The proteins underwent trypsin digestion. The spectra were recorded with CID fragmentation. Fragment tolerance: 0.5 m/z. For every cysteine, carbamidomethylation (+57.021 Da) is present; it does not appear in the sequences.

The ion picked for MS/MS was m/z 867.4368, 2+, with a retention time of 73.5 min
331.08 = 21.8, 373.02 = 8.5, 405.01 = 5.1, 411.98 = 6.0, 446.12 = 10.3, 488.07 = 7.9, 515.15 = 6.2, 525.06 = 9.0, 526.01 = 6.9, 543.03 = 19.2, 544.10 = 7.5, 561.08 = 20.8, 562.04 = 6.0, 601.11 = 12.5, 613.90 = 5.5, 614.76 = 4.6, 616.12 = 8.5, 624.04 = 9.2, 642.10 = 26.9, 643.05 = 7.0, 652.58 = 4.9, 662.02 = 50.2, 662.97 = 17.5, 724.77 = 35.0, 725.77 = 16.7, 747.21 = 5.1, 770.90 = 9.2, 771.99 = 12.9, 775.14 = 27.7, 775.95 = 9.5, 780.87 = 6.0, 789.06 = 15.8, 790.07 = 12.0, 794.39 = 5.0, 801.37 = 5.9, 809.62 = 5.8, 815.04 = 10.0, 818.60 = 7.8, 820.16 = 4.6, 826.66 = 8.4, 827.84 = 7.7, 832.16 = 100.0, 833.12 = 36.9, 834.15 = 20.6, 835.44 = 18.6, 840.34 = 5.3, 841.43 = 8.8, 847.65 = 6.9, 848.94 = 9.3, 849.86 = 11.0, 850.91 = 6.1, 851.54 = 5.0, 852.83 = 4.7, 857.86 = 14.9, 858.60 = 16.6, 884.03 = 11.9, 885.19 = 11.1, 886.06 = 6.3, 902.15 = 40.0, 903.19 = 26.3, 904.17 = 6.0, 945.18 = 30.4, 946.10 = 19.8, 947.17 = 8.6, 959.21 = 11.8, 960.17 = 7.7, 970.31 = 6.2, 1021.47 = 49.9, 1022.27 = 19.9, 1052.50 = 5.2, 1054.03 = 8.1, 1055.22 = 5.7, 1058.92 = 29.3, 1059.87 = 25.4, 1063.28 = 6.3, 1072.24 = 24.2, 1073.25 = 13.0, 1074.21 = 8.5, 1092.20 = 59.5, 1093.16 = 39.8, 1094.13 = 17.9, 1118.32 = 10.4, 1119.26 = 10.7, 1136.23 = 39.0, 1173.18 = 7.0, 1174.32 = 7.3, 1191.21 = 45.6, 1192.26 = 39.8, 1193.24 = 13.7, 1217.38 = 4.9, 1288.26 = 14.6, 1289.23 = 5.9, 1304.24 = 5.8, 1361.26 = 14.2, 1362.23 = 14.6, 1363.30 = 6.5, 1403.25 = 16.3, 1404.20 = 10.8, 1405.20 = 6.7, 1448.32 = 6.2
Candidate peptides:
1. DGLSGLVM(ox)LGLTDDPSK (prob. 0.99)
Mods: oxidation on M8
Chemical formula: C73H124N18O28S
Mass error: +2.2 ppm
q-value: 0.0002
Residues whose order the peaks leave open: D1-L3, P15-K17
Peak annotations:
mz,ion
331.08,y3 +PSK
446.12,y4 +D
561.08,y5 +D
662.02,y6 +T
775.14,y7 +L
832.16,y8 +G
945.18,y9 +L
1092.20,y10 +M(ox)
1191.21,y11 +V
652.58,y12++ +L
1361.26,y13 +G
724.77,y14++ +S
373.02,b4
543.03,b6 +GL
642.10,b7 +V
789.06,b8 +M(ox)
902.15,b9 +L
959.21,b10 +G
1072.24,b11 +L
1288.26,b13 +TD
1403.25,b14 +D
815.04,y8-NH3
1174.32,y11-NH3
411.98,b5-H2O
525.06,b6-H2O
624.04,b7-H2O
515.15,a6
562.04,y5 M+1
643.05,b7 M+1
662.97,y6 M+1
775.95,y7 M+1
833.12,y8 M+1
903.19,b9 M+1
946.10,y9 M+1
960.17,b10 M+1
1073.25,b11 M+1
1093.16,y10 M+1
1192.26,y11 M+1
1289.23,b13 M+1
1362.23,y13 M+1
1404.20,b14 M+1